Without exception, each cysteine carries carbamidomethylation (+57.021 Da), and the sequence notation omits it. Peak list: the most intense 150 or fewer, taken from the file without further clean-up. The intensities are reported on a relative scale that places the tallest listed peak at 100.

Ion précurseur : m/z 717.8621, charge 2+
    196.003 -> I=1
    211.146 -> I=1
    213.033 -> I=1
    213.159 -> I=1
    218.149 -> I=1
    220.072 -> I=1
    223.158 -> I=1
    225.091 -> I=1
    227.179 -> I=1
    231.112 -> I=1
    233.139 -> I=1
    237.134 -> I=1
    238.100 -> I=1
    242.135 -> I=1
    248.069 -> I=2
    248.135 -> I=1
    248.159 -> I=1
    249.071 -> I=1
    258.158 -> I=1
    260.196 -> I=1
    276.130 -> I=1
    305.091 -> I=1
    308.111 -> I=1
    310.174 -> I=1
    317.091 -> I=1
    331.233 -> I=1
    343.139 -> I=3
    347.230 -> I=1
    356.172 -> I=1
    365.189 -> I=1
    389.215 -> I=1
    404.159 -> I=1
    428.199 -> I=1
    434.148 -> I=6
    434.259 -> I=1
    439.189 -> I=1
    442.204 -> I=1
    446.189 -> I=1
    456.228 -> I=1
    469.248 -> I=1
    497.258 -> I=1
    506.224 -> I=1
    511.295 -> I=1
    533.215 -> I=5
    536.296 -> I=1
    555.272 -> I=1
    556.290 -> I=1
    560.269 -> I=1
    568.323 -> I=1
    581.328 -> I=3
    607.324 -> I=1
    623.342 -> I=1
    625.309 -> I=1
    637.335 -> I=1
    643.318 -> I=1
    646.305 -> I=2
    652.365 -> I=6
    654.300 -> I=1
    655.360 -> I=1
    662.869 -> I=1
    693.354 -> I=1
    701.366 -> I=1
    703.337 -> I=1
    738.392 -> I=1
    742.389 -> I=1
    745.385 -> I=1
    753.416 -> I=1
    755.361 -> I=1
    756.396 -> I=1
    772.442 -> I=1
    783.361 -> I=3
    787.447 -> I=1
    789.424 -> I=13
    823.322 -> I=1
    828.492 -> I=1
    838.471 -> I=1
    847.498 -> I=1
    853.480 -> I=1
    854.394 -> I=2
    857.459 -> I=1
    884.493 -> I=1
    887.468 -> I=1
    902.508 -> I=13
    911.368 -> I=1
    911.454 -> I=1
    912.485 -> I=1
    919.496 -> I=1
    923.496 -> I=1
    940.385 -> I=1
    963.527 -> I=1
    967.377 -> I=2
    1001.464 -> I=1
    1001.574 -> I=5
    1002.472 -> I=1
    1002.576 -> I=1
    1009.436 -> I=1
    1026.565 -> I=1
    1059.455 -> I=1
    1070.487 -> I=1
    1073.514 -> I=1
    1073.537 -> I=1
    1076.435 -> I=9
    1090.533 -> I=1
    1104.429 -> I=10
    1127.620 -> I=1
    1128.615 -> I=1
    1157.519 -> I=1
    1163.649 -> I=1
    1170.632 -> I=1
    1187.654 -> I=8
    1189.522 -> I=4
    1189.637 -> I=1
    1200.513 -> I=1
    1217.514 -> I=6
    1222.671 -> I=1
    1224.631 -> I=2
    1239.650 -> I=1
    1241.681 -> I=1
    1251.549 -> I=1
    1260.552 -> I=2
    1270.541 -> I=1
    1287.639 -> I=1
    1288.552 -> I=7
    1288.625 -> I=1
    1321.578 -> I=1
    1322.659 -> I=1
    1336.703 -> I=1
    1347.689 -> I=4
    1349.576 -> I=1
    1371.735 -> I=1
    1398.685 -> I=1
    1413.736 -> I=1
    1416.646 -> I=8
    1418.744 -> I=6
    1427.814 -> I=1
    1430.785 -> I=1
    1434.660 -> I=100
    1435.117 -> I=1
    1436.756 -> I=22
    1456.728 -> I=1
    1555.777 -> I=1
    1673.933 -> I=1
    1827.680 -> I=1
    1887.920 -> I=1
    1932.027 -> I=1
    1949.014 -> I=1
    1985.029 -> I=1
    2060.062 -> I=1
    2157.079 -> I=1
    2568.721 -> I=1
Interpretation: SCWVLHAFSSLK
Probability: 99%
Formula: C66H99N17O17S
Intensity explained: 25%
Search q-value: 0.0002
From protein: Importin-8 (Ipo8, Q7TMY7)
Protein positions: 477-488
Taxon: Mus musculus
Residues whose order the peaks leave open: L11-K12
Interpreted peaks:
m/z 220.072: a2
m/z 248.069: b2
m/z 249.071: b2 iso1
m/z 260.196: y2
m/z 347.230: y3
m/z 356.172: int HAF
m/z 434.148: b3
m/z 434.259: y4
m/z 533.215: b4
m/z 536.296: int WVLH
m/z 581.328: y5
m/z 646.305: b5
m/z 652.365: y6
m/z 755.361: a6
m/z 783.361: b6
m/z 789.424: y7
m/z 854.394: b7
m/z 884.493: y8-H2O
m/z 902.508: y8
m/z 1001.464: b8
m/z 1001.574: y9
m/z 1002.472: b8 iso1
m/z 1002.576: y9 iso1
m/z 1070.487: b9-H2O
m/z 1157.519: b10-H2O
m/z 1170.632: y10-NH3
m/z 1187.654: y10
m/z 1347.689: y11

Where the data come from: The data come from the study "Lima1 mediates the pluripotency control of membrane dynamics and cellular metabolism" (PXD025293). The sample is from Mus musculus. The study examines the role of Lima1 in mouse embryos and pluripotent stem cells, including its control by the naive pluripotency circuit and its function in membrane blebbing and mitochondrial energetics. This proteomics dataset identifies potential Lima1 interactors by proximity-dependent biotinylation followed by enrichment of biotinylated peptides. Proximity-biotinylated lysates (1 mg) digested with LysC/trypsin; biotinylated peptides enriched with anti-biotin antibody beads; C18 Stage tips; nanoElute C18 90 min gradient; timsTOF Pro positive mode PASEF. Sample conditions: treatment: proximity-dependent biotinylation of Lima1 interactors; extract: anti-biotin antibody enrichment of biotinylated peptides. Proteolysis: trypsin. Instrument | timsTOF Pro. Fragments with a clear isotope pattern were recalculated as singly charged ions.